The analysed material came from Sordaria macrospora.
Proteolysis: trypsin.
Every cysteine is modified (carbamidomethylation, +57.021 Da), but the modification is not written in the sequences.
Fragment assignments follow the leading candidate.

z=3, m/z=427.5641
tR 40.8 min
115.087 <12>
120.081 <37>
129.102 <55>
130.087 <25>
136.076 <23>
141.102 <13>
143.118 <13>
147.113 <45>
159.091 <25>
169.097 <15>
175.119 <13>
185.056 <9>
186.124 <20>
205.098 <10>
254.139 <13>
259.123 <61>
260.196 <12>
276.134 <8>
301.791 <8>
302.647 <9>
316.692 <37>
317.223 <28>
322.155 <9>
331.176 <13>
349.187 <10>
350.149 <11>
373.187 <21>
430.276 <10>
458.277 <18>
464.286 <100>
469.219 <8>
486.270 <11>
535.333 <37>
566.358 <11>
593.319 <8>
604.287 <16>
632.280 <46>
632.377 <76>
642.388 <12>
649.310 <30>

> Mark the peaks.
y1+	147.11
y2+	260.20
y4+	464.29
y6+	632.38
y6++	316.69
b2+	186.12
b3+	349.19
b5+	649.31
y1-H2O+	129.10
y1-NH3+	130.09
b2-NH3+	169.10
b3-H2O+	331.18
b5-NH3+	632.28
internal-FG	205.10
internal-AFG	276.13
internal-YW-CO	322.16
internal-YW	350.15
internal-PAFG	373.19
internal-WNPA	469.22
internal-PAFGI	486.27
F immonium	120.08
Y immonium	136.08
W immonium	159.09

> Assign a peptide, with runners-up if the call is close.
GKYWNPAFGIK, probability 0.99

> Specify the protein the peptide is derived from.
Glycoside hydrolase family 5 protein (SMACR_03672, A0A8S9A4M6), residues 454 to 464.

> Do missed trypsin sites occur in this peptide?
1 found, after K2.

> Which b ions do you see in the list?
b2, b3 and b5.

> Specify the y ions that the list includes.
y1, y2, y4 and y6.